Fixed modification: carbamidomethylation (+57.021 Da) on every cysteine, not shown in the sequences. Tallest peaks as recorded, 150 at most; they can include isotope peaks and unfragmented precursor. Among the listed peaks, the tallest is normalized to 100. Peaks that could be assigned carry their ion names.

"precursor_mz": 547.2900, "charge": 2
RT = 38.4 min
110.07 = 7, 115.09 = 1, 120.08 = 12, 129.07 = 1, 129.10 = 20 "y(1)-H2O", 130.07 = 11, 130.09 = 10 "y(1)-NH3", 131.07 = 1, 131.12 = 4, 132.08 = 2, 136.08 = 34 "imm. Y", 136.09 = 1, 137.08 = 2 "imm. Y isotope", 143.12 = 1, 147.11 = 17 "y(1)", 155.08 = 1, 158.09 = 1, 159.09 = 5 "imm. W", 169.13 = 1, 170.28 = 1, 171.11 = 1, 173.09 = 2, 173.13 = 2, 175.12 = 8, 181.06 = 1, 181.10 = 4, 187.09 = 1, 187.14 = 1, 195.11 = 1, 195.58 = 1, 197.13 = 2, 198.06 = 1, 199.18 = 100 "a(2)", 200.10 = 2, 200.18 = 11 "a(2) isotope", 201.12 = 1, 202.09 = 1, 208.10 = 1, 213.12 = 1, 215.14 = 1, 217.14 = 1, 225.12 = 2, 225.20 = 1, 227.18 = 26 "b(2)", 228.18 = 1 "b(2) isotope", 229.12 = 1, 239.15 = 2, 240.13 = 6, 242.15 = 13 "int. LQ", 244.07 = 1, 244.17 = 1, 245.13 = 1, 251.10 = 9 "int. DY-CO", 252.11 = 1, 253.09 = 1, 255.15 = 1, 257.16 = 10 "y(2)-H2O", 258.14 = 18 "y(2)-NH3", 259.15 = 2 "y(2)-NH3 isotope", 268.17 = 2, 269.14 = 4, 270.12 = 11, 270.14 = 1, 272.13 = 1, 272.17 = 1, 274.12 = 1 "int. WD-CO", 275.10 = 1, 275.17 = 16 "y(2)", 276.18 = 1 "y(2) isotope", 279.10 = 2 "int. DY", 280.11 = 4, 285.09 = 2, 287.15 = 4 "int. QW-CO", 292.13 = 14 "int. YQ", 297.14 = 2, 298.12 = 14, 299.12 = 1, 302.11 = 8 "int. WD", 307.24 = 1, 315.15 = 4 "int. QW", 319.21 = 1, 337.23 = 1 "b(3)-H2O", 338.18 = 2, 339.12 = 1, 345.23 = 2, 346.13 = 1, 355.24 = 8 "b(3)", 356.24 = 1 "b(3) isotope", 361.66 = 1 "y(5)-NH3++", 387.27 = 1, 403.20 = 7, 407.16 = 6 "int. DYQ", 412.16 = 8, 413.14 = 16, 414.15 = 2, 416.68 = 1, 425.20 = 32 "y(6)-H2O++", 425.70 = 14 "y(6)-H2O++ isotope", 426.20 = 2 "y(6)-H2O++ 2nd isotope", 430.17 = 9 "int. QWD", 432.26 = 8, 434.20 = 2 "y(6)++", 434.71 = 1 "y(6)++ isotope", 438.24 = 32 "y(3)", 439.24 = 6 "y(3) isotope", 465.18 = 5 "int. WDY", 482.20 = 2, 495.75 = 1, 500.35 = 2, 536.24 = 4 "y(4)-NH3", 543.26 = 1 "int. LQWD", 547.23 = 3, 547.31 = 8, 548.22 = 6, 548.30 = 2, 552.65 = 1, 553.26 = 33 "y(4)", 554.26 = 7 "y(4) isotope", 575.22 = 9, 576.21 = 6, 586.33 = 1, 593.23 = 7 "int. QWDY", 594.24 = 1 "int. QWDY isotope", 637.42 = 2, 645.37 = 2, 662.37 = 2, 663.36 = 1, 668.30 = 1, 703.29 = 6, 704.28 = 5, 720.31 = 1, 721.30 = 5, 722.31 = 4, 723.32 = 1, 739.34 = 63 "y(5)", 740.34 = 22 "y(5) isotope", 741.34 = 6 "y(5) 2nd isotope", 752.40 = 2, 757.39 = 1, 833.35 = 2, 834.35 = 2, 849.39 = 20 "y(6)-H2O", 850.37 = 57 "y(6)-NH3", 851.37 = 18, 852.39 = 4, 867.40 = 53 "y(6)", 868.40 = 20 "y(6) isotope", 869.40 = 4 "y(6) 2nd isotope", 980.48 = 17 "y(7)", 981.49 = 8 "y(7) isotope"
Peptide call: LLQWDYQK (secure, 99%)
Elemental formula: C52H76N12O14 | Monoisotopic mass: 1092.5604 Da | Mass error: +4.6 ppm | Explained intensity: 72% | From protein: T-complex protein 11-like protein 2 (TCP11L2, Q8N4U5) | Protein's organism: Homo sapiens | Neutral mass: 1092.565 Da

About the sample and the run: Sample origin: Homo sapiens. The digest was prepared with trypsin. Fragmentation: HCD.